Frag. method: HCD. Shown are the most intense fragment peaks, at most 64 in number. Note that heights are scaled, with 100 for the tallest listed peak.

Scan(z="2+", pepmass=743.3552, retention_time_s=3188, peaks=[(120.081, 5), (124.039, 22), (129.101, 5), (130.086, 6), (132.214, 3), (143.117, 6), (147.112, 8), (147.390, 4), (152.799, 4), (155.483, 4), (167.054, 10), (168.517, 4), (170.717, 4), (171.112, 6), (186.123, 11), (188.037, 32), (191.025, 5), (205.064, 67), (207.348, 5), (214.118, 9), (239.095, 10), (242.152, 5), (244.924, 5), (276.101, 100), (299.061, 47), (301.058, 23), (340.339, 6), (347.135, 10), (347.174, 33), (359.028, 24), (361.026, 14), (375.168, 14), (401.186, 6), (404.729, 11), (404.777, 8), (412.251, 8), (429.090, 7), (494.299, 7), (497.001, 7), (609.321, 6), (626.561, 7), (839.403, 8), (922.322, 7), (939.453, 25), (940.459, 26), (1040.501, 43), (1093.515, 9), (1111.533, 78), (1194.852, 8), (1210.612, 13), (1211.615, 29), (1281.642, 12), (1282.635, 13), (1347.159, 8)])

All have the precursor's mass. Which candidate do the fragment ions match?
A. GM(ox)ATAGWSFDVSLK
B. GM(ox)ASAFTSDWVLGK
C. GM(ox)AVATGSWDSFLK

C fits best.

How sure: secure
Peak labels: b(3) 276.10 | y(10) 1111.53 | b(2) 205.06 | y(9) 1040.50 | a(4) 347.17 | y(8) isotope 940.46 | y(8) 939.45 | b(4) 375.17 | y(11) 1210.61 | y(12) isotope 1282.64 | y(12) 1281.64 | y(1) 147.11 | y(4) 494.30 | y(5) 609.32 | internal AV-CO 143.12 | internal AV 171.11 | y(1)-NH3 130.09 | immonium F 120.08 | y(1)-H2O 129.10